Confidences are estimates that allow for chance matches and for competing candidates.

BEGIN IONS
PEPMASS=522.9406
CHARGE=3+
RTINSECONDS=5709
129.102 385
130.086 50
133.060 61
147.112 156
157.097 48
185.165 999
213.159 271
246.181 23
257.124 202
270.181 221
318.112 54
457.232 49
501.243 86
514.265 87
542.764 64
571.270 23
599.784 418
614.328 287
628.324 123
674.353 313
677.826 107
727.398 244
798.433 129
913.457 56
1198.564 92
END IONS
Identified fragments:
147.112: y1 +K
246.181: y2 +V
628.324: y5 +NHM
727.398: y6 +V
798.433: y7 +A
913.457: y8 +N[+0.9840]
457.232: y8^2
542.764: y11^2 +GGG
571.270: y12^2 +G
1198.564: y13 +G
599.784: y13^2
677.826: y15^2 +GV
213.159: b2 +VI
270.181: b3 +G
129.102: y1-18
130.086: y1-17
185.165: a2
157.097: int. GV
Top candidate: VIGVGGGGGN[+0.9840]AVNHMVK 99%
PTMs: deamidation on N10; Chemical formula: C66H111N21O21S; Intensity explained: 76%; Bond coverage: 11 of 16; Protein's organism: Pseudomonas putida; Precursor neutral mass: 1565.800 Da; Order not fixed by the main ion series: V1-I2, N13-M15

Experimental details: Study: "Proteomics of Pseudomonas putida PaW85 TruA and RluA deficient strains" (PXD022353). Sample organism: Pseudomonas putida KT2440. Conditions of this sample: strain: PaW85 (KT2440 isogenic); material: whole cells; genotype: truA deletion; medium: M9 glucose + casamino acids; time: mid-log phase. Digestion of the proteins employed trypsin. Tandem mass spectra were obtained on LTQ Orbitrap XL.